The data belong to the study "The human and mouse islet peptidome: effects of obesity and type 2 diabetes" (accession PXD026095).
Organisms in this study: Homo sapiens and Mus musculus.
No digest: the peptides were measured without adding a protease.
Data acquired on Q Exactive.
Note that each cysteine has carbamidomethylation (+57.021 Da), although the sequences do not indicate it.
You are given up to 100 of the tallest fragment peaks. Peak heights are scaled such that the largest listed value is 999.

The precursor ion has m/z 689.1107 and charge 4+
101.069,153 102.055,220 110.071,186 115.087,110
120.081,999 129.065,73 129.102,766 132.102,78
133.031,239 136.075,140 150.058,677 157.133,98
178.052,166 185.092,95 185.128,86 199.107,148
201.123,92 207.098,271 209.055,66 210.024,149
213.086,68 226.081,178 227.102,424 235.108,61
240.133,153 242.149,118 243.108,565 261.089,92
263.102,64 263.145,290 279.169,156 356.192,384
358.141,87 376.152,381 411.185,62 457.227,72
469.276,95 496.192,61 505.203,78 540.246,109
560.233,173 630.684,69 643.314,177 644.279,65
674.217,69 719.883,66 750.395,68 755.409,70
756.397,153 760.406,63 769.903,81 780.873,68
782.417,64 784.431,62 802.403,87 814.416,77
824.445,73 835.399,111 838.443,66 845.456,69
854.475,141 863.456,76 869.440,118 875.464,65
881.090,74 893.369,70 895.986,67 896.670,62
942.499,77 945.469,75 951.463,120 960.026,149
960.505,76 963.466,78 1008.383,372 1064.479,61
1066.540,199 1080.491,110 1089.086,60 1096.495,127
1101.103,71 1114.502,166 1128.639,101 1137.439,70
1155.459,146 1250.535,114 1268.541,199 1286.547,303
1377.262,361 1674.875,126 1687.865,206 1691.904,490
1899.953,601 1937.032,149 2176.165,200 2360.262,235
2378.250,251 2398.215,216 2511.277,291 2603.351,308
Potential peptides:
1. NQLLQKEPDLRLENVQKFPSPEM | almost certain, 99%
Mods: none
Monoisotopic mass: 2752.4218 Da
Precursor error: -2.9 ppm
Bonds covered: 11 of 22
Order taken from the database: N1-Q2, Q5-E7, P8-D9, L10-N14, K17-F18, P19-S20, P21-E22
Peak labels: 101.069: imm Q, 102.055: imm E, 120.081: imm F, 150.058: y1, 185.092: int. PS, 199.107: int. EP-CO, 213.086: int. PD, 226.081: b2-NH3, 227.102: int. EP, 242.149: int. QL, 243.108: b2, 261.089: y2-H2O, 356.192: b3, 358.141: y3-H2O, 376.152: y3, 411.185: int. PSPE, 469.276: b4, 560.233: y5, 835.399: y7, 854.475: b7, 895.986: b15 2+, 945.469: y8-H2O, 960.026: b16 2+, 963.466: y8, 1066.540: b9, 1089.086: b18-NH3 2+, 1674.875: b14-NH3, 1687.865: y14, 1691.904: b14, 1899.953: y16, 2176.165: b18-H2O, 2360.262: b20-H2O, 2378.250: b20, 2398.215: y20, 2511.277: y21